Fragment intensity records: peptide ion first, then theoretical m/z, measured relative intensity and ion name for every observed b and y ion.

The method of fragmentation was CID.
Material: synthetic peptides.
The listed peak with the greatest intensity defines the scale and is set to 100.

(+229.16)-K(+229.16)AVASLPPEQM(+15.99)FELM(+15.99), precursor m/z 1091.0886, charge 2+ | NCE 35
555.2483 1 y4
587.4281 5 b1
658.4652 4 b2
676.4211 1 b9++
702.2837 1 y5
740.4504 5 b10++
757.5336 8 b3
813.9681 6 b11++
828.5707 11 b4
830.3423 2 y6
887.5023 7 b12++
915.6028 18 b5
952.0236 38 b13++
1008.5656 23 b14++
1028.6869 100 b6
1056.4376 3 y8
1125.7396 4 b7
1153.4904 53 y9
1266.5745 3 y10
1351.8350 6 b9
1353.6064 2 y11
1424.6437 1 y12
1479.8936 5 b10
1626.9290 2 b11

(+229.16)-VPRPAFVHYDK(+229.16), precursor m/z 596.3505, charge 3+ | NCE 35
188.6415 3 y1++
291.6999 4 b3++
327.6866 3 y3++
329.2386 19 b1
375.7448 8 b5++
376.2757 71 y1
396.2161 19 y4++
426.2914 3 b2
445.7503 1 y5++
449.2790 5 b6++
491.3027 26 y2
498.8132 10 b7++
519.2845 3 y6++
567.3427 48 b8++
582.3925 18 b3
603.3295 5 y8++
648.8744 15 b9++
654.3660 44 y3
679.4453 1 b4
681.3800 3 y9++
706.3878 100 b10++
729.9064 64 y10++
750.4824 1 b5
791.4249 18 y4
890.4933 8 y5
897.5508 4 b6
996.6192 10 b7
1133.6781 3 b8
1205.6516 4 y8

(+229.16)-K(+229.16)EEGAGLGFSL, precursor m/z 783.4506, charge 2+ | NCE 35
423.2238 7 y4
487.2896 7 b5++
515.8003 35 b6++
536.3079 2 y5
572.3423 44 b7++
587.4281 5 b1
593.3293 2 y6
600.8531 100 b8++
674.3873 97 b9++
716.4707 8 b2
717.9033 67 b10++
721.3879 3 y8
845.5133 13 b3
850.4305 1 y9
902.5347 4 b4
973.5718 13 b5
1030.5934 8 b6
1143.6774 9 b7
1200.6989 8 b8
1347.7672 2 b9

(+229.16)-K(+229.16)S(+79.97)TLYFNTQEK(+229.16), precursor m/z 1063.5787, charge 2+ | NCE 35
376.2757 51 y1
505.3183 24 y2
566.3144 1 b5++
587.4281 90 b1
633.3769 32 y3
636.3453 13 y8++
686.8691 3 y9++
696.8701 3 b7++
734.4246 50 y4
747.3939 6 b8++
754.4265 6 b2
770.3683 3 y10++
811.4232 8 b9++
848.4675 57 y5
855.4741 3 b3
968.5582 57 b4
995.5359 100 y6
1131.6216 45 b5
1158.5992 70 y7
1271.6833 37 y8
1278.6899 16 b6
1372.7310 72 y9
1392.7329 13 b7
1539.7294 9 y10
1621.8391 5 b9
1750.8817 23 b10

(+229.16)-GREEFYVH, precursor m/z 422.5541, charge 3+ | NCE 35
156.0768 26 y1
222.1500 1 b2++
255.1452 2 y2
286.6713 2 b3++
347.6634 2 y5++
351.1926 9 b4++
506.2585 44 b6++
555.7927 100 b7++
565.2769 7 y4
1011.5097 5 b6

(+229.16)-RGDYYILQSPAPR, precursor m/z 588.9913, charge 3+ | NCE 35
175.1190 1 y1
193.6393 2 b1++
220.6344 3 y4++
264.1505 2 y5++
272.1717 6 y2
279.6635 88 b3++
328.1797 1 y6++
343.2088 4 y3
361.1952 12 b4++
384.7218 1 y7++
386.2713 1 b1
440.2616 57 y4
441.2638 13 y8++
443.2928 54 b2
499.2689 100 b6++
527.2936 71 y5
555.8109 63 b7++
558.3197 6 b3
619.8402 93 b8++
655.3522 75 y6
663.3562 56 b9++
711.8826 4 b10++
721.3831 3 b4
747.4011 23 b11++
768.4363 50 y7
795.9275 5 b12++
881.5203 7 y8
884.4464 19 b5
997.5305 20 b6
1044.5836 3 y9
1110.6145 8 b7
1207.6470 24 y10
1238.6731 1 b8

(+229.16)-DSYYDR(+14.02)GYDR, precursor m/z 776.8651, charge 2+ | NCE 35
340.6774 3 y5++
345.1971 18 b1
432.2292 2 b2
453.2092 1 y3
479.7225 1 y7++
510.2307 4 y4
595.2925 23 b3
604.7702 100 y9++
632.2958 1 b8++
680.3475 23 y5
689.8093 76 b9++
758.3558 91 b4
795.3744 3 y6
873.3828 64 b5
1043.4995 4 b6
1208.5331 5 y9
1263.5844 1 b8
1378.6113 58 b9

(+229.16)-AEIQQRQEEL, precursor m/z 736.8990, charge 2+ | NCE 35
301.2073 6 b1
430.2499 25 b2
478.2798 18 b6++
542.3090 10 b7++
543.3340 17 b3
606.8303 39 b8++
671.3926 100 b4
674.3468 6 y5
799.4511 14 b5
802.4053 5 y6
930.4639 10 y7
955.5522 4 b6
1043.5480 17 y8
1172.5906 10 y9